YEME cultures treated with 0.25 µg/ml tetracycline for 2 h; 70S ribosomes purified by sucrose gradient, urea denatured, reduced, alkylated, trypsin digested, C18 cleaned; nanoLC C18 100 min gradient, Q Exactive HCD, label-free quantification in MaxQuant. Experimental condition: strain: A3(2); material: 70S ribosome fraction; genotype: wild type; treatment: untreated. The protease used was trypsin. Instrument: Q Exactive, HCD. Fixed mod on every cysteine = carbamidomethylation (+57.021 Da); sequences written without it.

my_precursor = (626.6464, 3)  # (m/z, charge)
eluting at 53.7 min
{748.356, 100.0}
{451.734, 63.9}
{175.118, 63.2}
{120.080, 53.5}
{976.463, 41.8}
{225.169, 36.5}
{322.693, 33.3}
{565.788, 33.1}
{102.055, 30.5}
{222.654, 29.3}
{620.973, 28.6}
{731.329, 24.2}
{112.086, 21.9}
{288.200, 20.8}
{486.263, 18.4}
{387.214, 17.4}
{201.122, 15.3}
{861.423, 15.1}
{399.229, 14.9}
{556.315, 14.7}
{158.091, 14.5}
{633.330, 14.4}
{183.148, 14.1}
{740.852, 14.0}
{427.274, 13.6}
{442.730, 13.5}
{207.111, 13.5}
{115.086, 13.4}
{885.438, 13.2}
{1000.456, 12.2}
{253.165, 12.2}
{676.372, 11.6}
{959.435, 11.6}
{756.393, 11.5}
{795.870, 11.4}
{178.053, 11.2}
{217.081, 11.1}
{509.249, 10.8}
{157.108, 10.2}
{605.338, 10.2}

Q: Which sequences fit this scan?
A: RLESFDLDEEAERLR
Chance of being right: 99%
Close rivals: none

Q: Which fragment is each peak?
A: y1 at 175.118 | y2 at 288.200 | y3^2 at 222.654 | y5^2 at 322.693 | y6^2 at 387.214 | y7^2 at 451.734 | y8^2 at 509.249 | y9^2 at 565.788 | b3 at 399.229 | b4 at 486.263 | b5 at 633.330 | b6 at 748.356 | b8 at 976.463 | b13^2 at 795.870 | y1-H2O at 157.108 | y1-NH3 at 158.091 | y3-NH3 at 427.274 | y4-NH3 at 556.315 | y6-NH3 at 756.393 | y7-NH3 at 885.438 | y7-H2O^2 at 442.730 | y8-NH3 at 1000.456 | b2-NH3 at 253.165 | b6-NH3 at 731.329 | b8-NH3 at 959.435 | a5 at 605.338 | precursor-NH3^3 at 620.973 | internal ES at 217.081 | imm. E at 102.055 | imm. R-NH3 at 112.086 | imm. F at 120.080